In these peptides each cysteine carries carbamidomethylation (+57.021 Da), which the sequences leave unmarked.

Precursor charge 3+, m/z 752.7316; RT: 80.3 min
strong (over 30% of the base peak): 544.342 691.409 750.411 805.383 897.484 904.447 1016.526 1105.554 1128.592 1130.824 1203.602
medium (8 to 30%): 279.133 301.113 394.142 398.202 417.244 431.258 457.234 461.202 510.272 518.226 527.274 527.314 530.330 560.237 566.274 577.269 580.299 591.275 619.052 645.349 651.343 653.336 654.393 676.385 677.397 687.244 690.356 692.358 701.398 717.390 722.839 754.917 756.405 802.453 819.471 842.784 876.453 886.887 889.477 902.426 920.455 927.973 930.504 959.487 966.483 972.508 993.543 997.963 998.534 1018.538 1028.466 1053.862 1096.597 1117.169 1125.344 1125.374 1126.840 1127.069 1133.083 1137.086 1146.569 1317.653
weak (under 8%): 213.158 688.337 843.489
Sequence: GASISSSLQQISVTFVTEFVR
Certainty: good, 90%
Formula: C100H162N26O33; Calculated monoisotopic mass: 2255.1798 Da; Precursor error: -3.0 ppm; Matched intensity: 15%; Bond coverage: 5 of 20; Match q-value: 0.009; Neutral mass: 2255.173 Da; Order taken from the database: G1-Q10, I11-V13, T17-R21
Peaks accounted for:
m/z 750.411: y6
m/z 1128.592: parent++
m/z 897.484: y7
m/z 651.343: y5
m/z 998.534: y8
m/z 959.487: b10
m/z 398.202: b5-H2O

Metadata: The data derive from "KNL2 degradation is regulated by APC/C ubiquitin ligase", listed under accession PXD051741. Sample species: Arabidopsis thaliana. Experimental condition: extract: IgG bead affinity purification, in-gel tryptic digest. Protein digestion was performed with trypsin. Recorded on maXis.